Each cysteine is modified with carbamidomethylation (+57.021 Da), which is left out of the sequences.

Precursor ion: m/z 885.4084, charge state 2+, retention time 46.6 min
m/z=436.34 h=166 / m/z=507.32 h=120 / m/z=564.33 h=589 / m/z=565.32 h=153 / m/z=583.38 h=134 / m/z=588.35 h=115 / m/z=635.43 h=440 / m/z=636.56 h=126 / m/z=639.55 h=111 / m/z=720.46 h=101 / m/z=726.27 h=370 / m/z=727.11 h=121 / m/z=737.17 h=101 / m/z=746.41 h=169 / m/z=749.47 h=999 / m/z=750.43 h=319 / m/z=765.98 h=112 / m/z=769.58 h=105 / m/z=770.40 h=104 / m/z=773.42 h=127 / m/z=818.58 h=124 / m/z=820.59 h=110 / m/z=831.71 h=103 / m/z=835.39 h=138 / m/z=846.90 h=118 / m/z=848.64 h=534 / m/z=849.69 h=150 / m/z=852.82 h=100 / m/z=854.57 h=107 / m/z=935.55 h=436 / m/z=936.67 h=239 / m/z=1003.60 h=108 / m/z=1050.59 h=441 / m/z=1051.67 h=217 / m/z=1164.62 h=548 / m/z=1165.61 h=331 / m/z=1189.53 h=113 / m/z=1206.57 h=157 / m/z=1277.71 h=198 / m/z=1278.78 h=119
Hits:
1. FDTELNDSVNAGANFR, probability 99%
Modified residues: none | Calculated monoisotopic mass: 1768.8016 Da | Precursor error: +0.3 ppm | Explained intensity: 78% | Protein: Recyclin-1 (RCY1, P39531) | Protein positions: 328-343 | Residues whose order the peaks leave open: F1-E4, N14-R16
Annotated peaks:
m/z=436.34 h=166 annotation=y(3) / m/z=507.32 h=120 annotation=y(4) / m/z=564.33 h=589 annotation=y(5) / m/z=565.32 h=153 annotation=y(5) isotope / m/z=583.38 h=134 annotation=n/a / m/z=588.35 h=115 annotation=b(5)-H2O / m/z=635.43 h=440 annotation=y(6) / m/z=636.56 h=126 annotation=y(6) isotope / m/z=639.55 h=111 annotation=y(12)++ / m/z=720.46 h=101 annotation=b(6) / m/z=726.27 h=370 annotation=n/a / m/z=727.11 h=121 annotation=n/a / m/z=737.17 h=101 annotation=n/a / m/z=746.41 h=169 annotation=n/a / m/z=749.47 h=999 annotation=y(7) / m/z=750.43 h=319 annotation=y(7) isotope / m/z=765.98 h=112 annotation=n/a / m/z=769.58 h=105 annotation=n/a / m/z=770.40 h=104 annotation=n/a / m/z=773.42 h=127 annotation=n/a / m/z=818.58 h=124 annotation=n/a / m/z=820.59 h=110 annotation=n/a / m/z=831.71 h=103 annotation=n/a / m/z=835.39 h=138 annotation=b(7) / m/z=846.90 h=118 annotation=n/a / m/z=848.64 h=534 annotation=y(8) / m/z=849.69 h=150 annotation=y(8) isotope / m/z=852.82 h=100 annotation=n/a / m/z=854.57 h=107 annotation=n/a / m/z=935.55 h=436 annotation=y(9) / m/z=936.67 h=239 annotation=y(9) isotope / m/z=1003.60 h=108 annotation=b(9)-H2O / m/z=1050.59 h=441 annotation=y(10) / m/z=1051.67 h=217 annotation=y(10) isotope / m/z=1164.62 h=548 annotation=y(11) / m/z=1165.61 h=331 annotation=y(11) isotope / m/z=1189.53 h=113 annotation=b(11)-NH3 / m/z=1206.57 h=157 annotation=b(11) / m/z=1277.71 h=198 annotation=y(12) / m/z=1278.78 h=119 annotation=y(12) isotope

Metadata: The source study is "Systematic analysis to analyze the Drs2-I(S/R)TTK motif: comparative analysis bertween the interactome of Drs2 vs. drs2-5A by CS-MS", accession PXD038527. Derived from Saccharomyces cerevisiae. Recorded for this sample: material: cells; treatment: DSSO crosslinking 2.5 mM; extract: GFP-Trap pull-down. The protease used was trypsin. Fragmentation was carried out by CID, with LTQ Orbitrap Velos as the instrument. Expect fragment mass errors of up to 0.5 m/z.